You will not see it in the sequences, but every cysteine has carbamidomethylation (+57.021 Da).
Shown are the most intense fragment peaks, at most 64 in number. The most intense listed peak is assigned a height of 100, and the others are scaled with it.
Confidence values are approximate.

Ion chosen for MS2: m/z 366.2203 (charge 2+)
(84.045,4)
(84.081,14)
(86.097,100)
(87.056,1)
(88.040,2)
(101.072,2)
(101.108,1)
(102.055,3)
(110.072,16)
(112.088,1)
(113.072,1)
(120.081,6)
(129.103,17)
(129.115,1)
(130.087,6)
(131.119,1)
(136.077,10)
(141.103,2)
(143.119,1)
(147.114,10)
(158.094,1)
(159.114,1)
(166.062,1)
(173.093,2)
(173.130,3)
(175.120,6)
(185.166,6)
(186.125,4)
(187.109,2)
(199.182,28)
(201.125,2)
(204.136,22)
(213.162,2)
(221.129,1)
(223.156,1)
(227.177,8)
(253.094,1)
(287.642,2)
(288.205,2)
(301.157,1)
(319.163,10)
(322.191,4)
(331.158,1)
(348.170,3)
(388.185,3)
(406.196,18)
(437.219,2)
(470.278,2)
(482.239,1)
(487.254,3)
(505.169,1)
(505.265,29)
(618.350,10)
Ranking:
* LLVSDGK	99%
Modifications: none
Elemental formula: C32H58N8O11
Calculated monoisotopic mass: 730.4225 Da
Intensity explained: 77%
Bonds covered: 6 of 6
From protein: Replication protein A subunit (BmRPA1, Q5TLD3)
Species: Bombyx mori
Neutral mass: 730.426 Da
Order taken from the database: none
Peak identities: 84.081 = Imm-K-NH3, 86.097 = Imm-L/I, 88.040 = Imm-D, 101.108 = Imm-K, 129.103 = y1-H2O, 130.087 = y1-NH3, 147.114 = y1, 185.166 = internal LV-CO, 186.125 = y2-H2O, 187.109 = y2-NH3, 199.182 = a2, 204.136 = y2, 213.162 = internal LV, 227.177 = b2, 319.163 = y3, 388.185 = y4-H2O, 406.196 = y4, 487.254 = y5-H2O, 505.265 = y5, 618.350 = y6

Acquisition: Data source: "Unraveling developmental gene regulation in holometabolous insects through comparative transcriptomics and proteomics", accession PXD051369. The sample under study is from Bombyx mori. The proteins were cleaved with trypsin. Fragmentation was carried out by HCD, with Orbitrap Exploris 480 as the instrument.